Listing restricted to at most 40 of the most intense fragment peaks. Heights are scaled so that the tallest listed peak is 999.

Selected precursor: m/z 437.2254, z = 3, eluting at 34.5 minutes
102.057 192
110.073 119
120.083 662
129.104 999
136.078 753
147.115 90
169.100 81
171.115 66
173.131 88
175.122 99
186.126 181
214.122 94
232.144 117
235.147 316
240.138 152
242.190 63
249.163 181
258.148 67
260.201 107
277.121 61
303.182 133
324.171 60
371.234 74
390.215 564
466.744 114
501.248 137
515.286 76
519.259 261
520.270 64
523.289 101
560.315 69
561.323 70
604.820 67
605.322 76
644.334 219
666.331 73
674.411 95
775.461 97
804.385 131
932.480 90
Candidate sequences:
1) KESLGEFESAGR [0.99]
Mods: none
Theoretical neutral mass: 1308.6310 Da
Mass error: +17.8 ppm
Explained intensity: 39%
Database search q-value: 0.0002
Protein: GatB/YqeY domain-containing protein (yqeY, A0A1D2LUX2)
Peak labels: immonium F = 120.083; y4 = 390.215; y5 = 519.259; b6 = 644.334; immonium E = 102.057; b2-H2O = 240.138; y5-H2O = 501.248; y3 = 303.182; y2 = 232.144; y1 = 175.122; b5 = 515.286; y6 = 666.331; b2 = 258.148

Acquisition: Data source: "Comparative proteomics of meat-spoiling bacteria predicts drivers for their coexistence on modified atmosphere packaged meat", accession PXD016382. Proteins were proteolysed with trypsin. How were the spectra acquired? On Q Exactive HF-X, using HCD.